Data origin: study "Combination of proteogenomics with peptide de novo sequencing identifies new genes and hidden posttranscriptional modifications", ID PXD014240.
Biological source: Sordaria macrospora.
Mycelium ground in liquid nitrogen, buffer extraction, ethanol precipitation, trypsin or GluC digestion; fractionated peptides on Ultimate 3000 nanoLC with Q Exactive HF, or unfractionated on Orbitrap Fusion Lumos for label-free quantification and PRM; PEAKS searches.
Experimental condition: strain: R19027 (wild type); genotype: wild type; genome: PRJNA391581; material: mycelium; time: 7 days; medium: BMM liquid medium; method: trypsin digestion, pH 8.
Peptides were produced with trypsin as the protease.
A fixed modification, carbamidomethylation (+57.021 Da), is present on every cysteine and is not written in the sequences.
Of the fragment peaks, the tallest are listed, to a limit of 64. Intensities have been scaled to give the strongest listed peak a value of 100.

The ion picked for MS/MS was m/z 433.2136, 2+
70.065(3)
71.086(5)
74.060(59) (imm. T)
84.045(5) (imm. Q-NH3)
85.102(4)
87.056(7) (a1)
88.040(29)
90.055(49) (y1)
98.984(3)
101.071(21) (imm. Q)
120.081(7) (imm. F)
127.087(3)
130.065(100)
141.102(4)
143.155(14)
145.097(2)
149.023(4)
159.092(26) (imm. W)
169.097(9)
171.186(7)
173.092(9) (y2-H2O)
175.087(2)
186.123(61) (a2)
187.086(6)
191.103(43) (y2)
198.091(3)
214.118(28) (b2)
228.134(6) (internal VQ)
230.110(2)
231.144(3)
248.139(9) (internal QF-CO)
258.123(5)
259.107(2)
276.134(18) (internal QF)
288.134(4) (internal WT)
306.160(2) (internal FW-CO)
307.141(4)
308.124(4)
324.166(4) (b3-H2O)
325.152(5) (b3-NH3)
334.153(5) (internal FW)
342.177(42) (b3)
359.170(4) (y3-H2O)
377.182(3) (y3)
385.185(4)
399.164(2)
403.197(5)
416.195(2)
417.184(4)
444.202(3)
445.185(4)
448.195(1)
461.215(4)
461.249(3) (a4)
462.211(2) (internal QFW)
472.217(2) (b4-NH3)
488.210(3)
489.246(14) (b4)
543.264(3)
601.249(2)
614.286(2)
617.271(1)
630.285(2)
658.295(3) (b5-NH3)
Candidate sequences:
1) NVQFWTA [fairly high]
Modified residues: none; Formula: C41H56N10O11; Monoisotopic mass: 864.4130 Da; Intensity explained: 63%; Bond coverage: 5 of 6; Protein: Trehalose-6-phosphate phosphatase (SMACR_07606, A0A8S9A197); Observed mass: 864.413 Da; Termini: one end was not made by the enzyme; Order not fixed by the main ion series: N1-V2